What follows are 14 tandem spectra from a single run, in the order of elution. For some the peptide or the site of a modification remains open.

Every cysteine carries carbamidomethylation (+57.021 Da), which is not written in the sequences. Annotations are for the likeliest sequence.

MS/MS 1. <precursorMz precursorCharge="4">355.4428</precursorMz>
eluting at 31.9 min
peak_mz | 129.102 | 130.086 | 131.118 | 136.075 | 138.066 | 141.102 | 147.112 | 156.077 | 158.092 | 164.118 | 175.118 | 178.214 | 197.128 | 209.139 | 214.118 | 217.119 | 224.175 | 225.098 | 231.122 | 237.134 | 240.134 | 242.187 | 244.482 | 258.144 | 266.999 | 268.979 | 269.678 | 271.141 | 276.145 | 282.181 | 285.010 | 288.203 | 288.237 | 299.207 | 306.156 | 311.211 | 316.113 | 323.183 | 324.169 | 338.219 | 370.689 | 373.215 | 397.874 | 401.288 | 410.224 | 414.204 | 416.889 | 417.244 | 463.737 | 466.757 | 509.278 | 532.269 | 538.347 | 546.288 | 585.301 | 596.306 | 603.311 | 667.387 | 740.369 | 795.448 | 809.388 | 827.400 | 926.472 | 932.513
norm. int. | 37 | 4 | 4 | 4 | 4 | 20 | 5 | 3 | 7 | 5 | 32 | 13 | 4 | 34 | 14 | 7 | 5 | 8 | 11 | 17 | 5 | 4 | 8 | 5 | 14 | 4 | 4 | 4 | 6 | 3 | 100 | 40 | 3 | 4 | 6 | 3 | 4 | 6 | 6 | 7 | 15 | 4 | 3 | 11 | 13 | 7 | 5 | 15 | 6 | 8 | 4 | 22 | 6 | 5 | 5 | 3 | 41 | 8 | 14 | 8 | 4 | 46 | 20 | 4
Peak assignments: 175.118 y1; 288.203 y2; 417.244 y3; 546.288 y4; 603.311 y5; 740.369 y6; 370.689 y6 2+; 827.400 y7; 414.204 y7 2+; 926.472 y8; 463.737 y8 2+; 532.269 y9 2+; 158.092 y1-NH3; 585.301 y5-H2O; 809.388 y7-H2O; 338.219 b2-H2O; 306.156 int. HVS-H2O; 316.113 int. GEE; 324.169 int. HVS
Suggested sequence: LK(gg)HVSHGEELR
Match probability: 99%
Mass error: -0.4 ppm; Protein match: Podocalyxin-like protein 2 (PODXL2, Q9NZ53)

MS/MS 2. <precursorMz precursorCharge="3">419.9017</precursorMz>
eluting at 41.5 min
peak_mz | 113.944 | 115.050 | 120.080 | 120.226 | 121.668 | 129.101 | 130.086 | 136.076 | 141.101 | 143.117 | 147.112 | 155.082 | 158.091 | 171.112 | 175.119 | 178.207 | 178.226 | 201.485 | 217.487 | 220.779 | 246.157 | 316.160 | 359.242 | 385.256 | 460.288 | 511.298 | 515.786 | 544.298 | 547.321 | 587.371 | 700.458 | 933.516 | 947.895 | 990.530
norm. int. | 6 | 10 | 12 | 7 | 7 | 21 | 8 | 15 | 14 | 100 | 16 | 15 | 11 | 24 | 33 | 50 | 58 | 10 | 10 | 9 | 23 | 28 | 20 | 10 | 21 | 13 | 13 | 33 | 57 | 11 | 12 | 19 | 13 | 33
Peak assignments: 175.119 y1; 246.157 y2; 359.242 y3; 460.288 y4; 547.321 y5; 933.516 y8; 990.530 y9; 544.298 y10 2+; 171.112 b2; 158.091 y1-NH3; 143.117 a2; 155.082 int. PG
Suggested sequence: GLPGSGK(gg)STLAR
Match probability: 99%
Mass error: -0.3 ppm; Protein match: 2',3'-cyclic-nucleotide 3'-phosphodiesterase (CNP, P09543)

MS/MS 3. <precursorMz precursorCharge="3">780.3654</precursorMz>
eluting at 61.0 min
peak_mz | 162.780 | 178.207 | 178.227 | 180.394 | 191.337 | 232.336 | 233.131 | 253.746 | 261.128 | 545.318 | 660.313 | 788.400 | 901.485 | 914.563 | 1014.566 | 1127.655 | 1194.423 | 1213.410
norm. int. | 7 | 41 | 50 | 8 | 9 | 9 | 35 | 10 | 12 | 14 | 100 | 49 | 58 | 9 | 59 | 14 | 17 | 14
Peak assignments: 545.318 y3; 788.400 y5; 901.485 y6; 1014.566 y7; 1127.655 y8; 261.128 b2; 1194.423 b11-H2O; 233.131 a2
Suggested sequence: M(ox)LGETCADCGTILLQDK(gg)QR
Match probability: 90%
Mass error: +1.2 ppm; Protein match: Protein ZNRD2 (ZNRD2, O60232)

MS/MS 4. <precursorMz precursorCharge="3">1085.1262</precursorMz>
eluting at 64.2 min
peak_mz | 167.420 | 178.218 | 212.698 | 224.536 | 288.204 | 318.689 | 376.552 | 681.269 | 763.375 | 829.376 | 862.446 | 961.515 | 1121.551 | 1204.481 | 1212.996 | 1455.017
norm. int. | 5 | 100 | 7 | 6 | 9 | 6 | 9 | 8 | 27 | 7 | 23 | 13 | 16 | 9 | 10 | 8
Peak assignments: 288.204 y2; 763.375 y6; 862.446 y7; 961.515 y8; 1121.551 y9; 1212.996 y21 2+; 829.376 b6; 1204.481 y21-NH3 2+
Suggested sequence: NNQETK(gg)PSDDENSDNSNECVVCLSDLR
Match probability: 60%

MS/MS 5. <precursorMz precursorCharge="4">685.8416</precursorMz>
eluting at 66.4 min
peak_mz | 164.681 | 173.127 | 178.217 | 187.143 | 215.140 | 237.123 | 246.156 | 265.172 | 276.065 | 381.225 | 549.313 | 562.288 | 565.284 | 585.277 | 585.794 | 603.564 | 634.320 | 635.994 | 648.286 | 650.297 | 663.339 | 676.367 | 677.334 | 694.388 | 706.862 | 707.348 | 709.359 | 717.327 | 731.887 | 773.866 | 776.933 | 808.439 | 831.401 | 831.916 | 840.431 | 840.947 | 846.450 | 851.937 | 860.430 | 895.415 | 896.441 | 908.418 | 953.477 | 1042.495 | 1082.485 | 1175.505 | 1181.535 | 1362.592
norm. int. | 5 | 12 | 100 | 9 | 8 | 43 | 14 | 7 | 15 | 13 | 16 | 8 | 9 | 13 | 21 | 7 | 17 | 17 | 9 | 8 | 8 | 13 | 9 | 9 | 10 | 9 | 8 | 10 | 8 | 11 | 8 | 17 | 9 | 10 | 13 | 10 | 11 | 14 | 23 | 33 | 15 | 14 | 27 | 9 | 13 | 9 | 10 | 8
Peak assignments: 381.225 y3; 549.313 y5; 908.418 y8; 1181.535 y10; 694.388 b11 2+; 860.430 b14 2+
Suggested sequence: MPLK(gg)TLHPLLEDGCIEDDPAPHK
Match probability: 90%
Mass error: +0.5 ppm; Protein match: E3 ubiquitin-protein ligase RNF213 (RNF213, Q63HN8)

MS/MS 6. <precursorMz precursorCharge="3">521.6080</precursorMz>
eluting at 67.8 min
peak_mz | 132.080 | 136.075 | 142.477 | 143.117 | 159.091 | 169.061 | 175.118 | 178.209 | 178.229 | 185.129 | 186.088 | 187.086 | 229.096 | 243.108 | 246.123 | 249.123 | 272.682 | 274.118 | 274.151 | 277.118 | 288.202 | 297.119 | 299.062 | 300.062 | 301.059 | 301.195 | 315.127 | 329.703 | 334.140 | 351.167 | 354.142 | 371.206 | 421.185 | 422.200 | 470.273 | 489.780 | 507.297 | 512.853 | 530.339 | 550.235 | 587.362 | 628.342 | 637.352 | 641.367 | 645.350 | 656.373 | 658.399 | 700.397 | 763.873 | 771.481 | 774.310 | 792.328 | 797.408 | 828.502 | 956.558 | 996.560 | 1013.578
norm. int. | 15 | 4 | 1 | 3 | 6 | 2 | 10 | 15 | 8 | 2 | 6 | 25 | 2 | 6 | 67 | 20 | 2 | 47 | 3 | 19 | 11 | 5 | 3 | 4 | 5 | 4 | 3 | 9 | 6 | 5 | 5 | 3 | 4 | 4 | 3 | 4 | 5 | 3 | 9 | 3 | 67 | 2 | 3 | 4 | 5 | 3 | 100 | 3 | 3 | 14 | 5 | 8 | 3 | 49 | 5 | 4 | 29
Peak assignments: 175.118 y1; 288.202 y2; 530.339 y3; 587.362 y4; 658.399 y5; 329.703 y5 2+; 771.481 y6; 828.502 y7; 956.558 y8; 1013.578 y9; 507.297 y9 2+; 645.350 y11 2+; 274.118 b2; 421.185 b3; 792.328 b7; 641.367 y5-NH3; 470.273 y8-NH3 2+; 996.560 y9-NH3; 246.123 a2; 185.129 int. LA; 186.088 int. GQ; 243.108 int. GQG; 249.123 int. FE-CO; 277.118 int. FE; 297.119 int. EGQ-H2O; 315.127 int. EGQ; 334.140 int. FEG; 159.091 immonium W
Suggested sequence: SWFEGQGLAGK(gg)LR
Match probability: 99%
Mass error: +1.3 ppm; Protein match: Protein unc-45 homolog A (UNC45A, Q9H3U1)

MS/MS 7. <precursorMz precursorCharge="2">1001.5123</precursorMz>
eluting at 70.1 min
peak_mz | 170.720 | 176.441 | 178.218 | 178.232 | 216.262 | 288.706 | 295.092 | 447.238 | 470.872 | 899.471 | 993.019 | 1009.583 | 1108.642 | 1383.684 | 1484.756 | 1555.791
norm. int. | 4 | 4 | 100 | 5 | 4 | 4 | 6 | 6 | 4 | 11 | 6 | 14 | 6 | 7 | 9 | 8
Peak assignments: 1009.583 y9; 1108.642 y10; 1484.756 y13; 1555.791 y14; 899.471 y15 2+; 447.238 b3
Suggested sequence: GFK(gg)ATDCVGHDVVTLLR
Match probability: 90%
Mass error: -0.1 ppm; Protein match: Hexokinase-1 (HK1, P19367)

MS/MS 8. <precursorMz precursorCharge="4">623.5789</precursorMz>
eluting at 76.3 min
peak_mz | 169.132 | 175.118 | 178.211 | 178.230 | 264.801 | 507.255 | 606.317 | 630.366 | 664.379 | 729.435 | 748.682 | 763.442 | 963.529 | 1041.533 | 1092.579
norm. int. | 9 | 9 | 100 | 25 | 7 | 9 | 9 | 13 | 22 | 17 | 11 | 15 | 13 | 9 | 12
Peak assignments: 175.118 y1; 630.366 y4; 729.435 y5; 963.529 y7; 1092.579 y8; 664.379 b7; 763.442 b8; 1041.533 b10
Suggested sequence: GTHGVIVVYDVTSAESFVNVK(gg)R
Match probability: 90%
Mass error: -0.1 ppm; Protein match: Ras-related protein Rab-35 (RAB35, Q15286)

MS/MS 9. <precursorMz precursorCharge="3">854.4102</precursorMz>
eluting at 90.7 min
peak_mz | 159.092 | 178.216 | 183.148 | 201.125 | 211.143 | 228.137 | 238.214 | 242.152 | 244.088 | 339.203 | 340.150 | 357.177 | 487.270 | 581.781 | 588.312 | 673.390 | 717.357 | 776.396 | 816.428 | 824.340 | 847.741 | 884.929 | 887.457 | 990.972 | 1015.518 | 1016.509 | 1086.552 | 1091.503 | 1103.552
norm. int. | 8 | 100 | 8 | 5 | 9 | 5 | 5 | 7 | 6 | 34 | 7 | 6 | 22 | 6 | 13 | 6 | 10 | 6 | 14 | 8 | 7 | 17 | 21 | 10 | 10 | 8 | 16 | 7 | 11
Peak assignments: 487.270 y4; 588.312 y5; 717.357 y6; 816.428 y7; 887.457 y8; 1015.518 y9; 1086.552 y10; 884.929 y18 2+; 990.972 y20 2+; 340.150 b3; 339.203 int. PLQ; 159.092 immonium W
Suggested sequence: (ac)-AEPLQPDPGAAEDAAAQAVETPGWK
Match probability: 90%
Mass error: +0.2 ppm; Protein match: Heme-binding protein 2 (HEBP2, Q9Y5Z4)

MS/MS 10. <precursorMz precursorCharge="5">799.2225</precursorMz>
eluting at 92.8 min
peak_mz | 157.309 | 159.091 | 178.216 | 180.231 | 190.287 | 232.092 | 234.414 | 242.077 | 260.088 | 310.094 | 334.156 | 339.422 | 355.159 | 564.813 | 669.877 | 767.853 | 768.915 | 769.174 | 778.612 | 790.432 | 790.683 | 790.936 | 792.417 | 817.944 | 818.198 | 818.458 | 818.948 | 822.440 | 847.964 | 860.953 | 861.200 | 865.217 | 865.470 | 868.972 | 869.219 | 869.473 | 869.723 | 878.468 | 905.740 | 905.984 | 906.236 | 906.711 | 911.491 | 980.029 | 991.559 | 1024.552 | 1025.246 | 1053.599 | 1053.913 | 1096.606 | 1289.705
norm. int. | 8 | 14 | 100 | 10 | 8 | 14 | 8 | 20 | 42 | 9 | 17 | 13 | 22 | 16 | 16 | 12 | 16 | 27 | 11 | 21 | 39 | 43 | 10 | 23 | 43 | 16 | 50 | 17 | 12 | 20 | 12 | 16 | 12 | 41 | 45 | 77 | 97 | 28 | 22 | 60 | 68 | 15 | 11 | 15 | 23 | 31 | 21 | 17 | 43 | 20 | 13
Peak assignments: 878.468 y8; 991.559 y9; 564.813 y10 2+; 669.877 y12 2+; 847.964 y15 2+; 911.491 y24 3+; 1024.552 y26 3+; 260.088 b3; 242.077 b3-H2O; 355.159 b4-H2O; 232.092 a3; 159.091 immonium W
Suggested sequence: DGSLFWQSPK(gg)RPPSPIKFDLNEPLHLSFLQNAAK
Match probability: 45%
Other candidates: DGSLFWQSPKRPPSPIK(gg)FDLNEPLHLSFLQNAAK (prob. 15%)
Positional isomers that this scan does not fully resolve.

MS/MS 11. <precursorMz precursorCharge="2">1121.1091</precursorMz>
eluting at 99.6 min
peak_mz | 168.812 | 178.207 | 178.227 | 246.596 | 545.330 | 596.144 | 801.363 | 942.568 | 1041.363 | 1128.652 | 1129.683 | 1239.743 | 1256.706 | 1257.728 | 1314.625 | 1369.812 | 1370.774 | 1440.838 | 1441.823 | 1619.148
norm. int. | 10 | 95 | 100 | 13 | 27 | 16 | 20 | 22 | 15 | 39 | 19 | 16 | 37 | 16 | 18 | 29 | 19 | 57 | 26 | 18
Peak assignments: 545.330 y5; 942.568 y9; 1128.652 y11; 1256.706 y12; 1369.812 y13; 1440.838 y14; 801.363 b6
Suggested sequence: SENDLK(gg)ALQSVGQIVGEVLK
Match probability: 90%
Mass error: +1.1 ppm; Protein match: 26S proteasome regulatory subunit 10B (PSMC6, P62333)

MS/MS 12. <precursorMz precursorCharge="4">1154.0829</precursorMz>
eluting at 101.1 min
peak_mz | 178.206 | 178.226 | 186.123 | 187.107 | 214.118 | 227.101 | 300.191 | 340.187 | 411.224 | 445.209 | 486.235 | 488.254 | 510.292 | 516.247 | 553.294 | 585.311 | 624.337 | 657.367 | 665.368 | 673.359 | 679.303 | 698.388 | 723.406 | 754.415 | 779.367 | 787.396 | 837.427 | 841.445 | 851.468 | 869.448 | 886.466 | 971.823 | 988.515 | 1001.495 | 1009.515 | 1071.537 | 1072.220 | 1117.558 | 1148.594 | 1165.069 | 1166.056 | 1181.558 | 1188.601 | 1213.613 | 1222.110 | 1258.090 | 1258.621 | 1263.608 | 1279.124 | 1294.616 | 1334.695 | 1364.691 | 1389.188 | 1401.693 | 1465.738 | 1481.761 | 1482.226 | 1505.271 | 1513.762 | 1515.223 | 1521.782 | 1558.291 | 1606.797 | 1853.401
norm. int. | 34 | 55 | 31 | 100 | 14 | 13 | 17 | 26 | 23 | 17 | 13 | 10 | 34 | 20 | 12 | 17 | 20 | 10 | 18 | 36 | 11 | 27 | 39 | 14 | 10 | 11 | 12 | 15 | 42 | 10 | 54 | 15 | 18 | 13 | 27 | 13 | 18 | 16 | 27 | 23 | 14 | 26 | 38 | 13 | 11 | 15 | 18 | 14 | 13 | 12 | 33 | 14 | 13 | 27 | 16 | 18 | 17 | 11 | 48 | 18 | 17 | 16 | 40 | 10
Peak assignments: 187.107 y2; 300.191 y3; 657.367 y6; 754.415 y7; 851.468 y8; 1334.695 y12; 1465.738 y13; 1558.291 y26 2+; 1606.797 y27 2+; 1071.537 y27 3+; 214.118 b2; 553.294 b5; 624.337 b6; 723.406 b7; 886.466 b8; 1401.693 b13; 869.448 b8-NH3; 186.123 a2; 340.187 int. PEI; 411.224 int. PEIA; 445.209 int. PAFE; 486.235 int. PPQY; 510.292 int. PEIAV; 516.247 int. PAFEA; 665.368 int. PPPPYL; 673.359 int. PEIAVY; 698.388 int. PPQYVL
Suggested sequence: NVPEIAVYPAFEAPPQYVLPTYEM(ox)AVK(gg)MPEKEPPPPYLPA
Match probability: 80%
Other candidates: NVPEIAVYPAFEAPPQYVLPTYEMAVK(gg)M(ox)PEKEPPPPYLPA (prob. 5%)
Positional isomers that this scan does not fully resolve.
Protein match: Lysosomal-associated transmembrane protein 4A (LAPTM4A, Q15012)

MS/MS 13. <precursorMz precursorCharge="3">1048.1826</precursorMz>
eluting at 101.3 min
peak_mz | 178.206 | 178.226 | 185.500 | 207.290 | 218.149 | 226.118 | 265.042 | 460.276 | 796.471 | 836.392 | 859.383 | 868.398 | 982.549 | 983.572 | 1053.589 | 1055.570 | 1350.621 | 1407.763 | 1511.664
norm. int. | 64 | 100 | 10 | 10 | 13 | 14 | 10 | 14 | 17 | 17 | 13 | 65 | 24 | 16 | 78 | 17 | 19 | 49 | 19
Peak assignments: 218.149 y2; 460.276 y4; 1350.621 y12; 868.398 y15 2+; 796.471 b7; 982.549 b8; 1053.589 b9; 1407.763 b12; 836.392 y15-CH4SO 2+; 859.383 y15-H2O 2+; 226.118 int. PQ
Suggested sequence: SLLVVHFWAPWAPQCAQM(ox)NEVMAELAK
Match probability: 65%
Other candidates: SLLVVHFWAPWAPQCAQMNEVM(ox)AELAK (prob. 25%)
Positional isomers that this scan does not fully resolve.
Protein match: Glutaredoxin-3 (GLRX3, O76003)

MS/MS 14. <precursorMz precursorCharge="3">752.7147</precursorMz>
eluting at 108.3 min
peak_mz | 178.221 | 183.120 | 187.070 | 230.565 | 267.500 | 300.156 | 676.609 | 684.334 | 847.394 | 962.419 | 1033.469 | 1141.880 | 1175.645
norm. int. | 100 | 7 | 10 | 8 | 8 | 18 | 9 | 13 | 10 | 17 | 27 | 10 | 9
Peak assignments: 684.334 y6; 847.394 y7; 962.419 y8; 1033.469 y9; 187.070 b2; 300.156 b3
Suggested sequence: DAIIAK(gg)LANQAADYFGDAFK
Match probability: 90%
Mass error: +0.0 ppm; Protein match: Programmed cell death 6-interacting protein (PDCD6IP, Q8WUM4)

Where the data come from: The sample was taken from Homo sapiens. Sample conditions: strain: HEK293T; material: cells; genotype: mysterin RING finger and ATPase mutant (H4014N/K2426A/K2775A) overexpression; extract: K-ε-GG ubiquitin remnant peptide enrichment. Protease for the digest: trypsin. Instrument: Orbitrap Fusion Lumos; fragmentation: HCD.